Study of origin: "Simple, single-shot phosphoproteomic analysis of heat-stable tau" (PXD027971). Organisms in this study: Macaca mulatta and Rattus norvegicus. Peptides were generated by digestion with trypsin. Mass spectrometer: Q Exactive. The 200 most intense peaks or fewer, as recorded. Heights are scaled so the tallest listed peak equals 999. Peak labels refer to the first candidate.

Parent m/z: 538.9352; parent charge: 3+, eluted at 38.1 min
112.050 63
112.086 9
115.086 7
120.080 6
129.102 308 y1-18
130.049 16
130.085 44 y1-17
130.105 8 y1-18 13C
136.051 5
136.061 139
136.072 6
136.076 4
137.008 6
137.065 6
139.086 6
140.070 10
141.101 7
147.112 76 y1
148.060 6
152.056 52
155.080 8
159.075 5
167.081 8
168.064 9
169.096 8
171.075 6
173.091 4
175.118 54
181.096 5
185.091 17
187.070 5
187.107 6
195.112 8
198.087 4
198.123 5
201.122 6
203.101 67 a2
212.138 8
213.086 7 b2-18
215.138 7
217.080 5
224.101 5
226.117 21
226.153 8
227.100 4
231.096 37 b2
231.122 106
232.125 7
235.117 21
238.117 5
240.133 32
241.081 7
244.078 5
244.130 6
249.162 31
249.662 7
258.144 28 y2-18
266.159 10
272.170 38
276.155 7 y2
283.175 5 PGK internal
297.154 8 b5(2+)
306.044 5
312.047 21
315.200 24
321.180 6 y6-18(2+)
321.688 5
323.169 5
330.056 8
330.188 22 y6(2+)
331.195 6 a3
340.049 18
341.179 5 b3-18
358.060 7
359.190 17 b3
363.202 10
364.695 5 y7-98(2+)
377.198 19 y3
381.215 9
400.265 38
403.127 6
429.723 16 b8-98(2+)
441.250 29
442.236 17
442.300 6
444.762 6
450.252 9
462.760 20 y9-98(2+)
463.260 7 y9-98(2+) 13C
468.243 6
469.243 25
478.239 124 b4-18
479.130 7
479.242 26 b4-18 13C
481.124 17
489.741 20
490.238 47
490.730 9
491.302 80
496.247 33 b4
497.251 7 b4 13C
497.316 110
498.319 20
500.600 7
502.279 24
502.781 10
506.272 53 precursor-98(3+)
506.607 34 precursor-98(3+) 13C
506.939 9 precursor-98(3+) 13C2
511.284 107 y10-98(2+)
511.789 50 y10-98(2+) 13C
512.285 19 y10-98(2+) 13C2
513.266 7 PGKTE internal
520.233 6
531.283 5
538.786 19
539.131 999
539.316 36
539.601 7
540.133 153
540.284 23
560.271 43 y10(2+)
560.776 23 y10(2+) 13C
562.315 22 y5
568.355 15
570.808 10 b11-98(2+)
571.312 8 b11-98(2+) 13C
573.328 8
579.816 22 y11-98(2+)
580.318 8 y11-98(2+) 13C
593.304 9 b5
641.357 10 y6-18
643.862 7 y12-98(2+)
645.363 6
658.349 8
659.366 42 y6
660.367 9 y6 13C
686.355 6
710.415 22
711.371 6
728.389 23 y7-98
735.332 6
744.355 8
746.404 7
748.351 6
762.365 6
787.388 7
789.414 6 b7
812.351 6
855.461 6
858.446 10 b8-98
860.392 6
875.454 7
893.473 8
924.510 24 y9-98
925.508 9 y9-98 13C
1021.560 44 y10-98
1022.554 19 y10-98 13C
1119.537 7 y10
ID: TEKHPPVS(+79.97)PGKTEK [0.99]
Chemical formula: C67H112N19O25P; Calculated monoisotopic mass: 1613.7814 Da; Precursor mass error: +1.4 ppm; Observed mass: 1613.784 Da; Order not fixed by the main ion series: T1-E2, P6-V7, G10-K11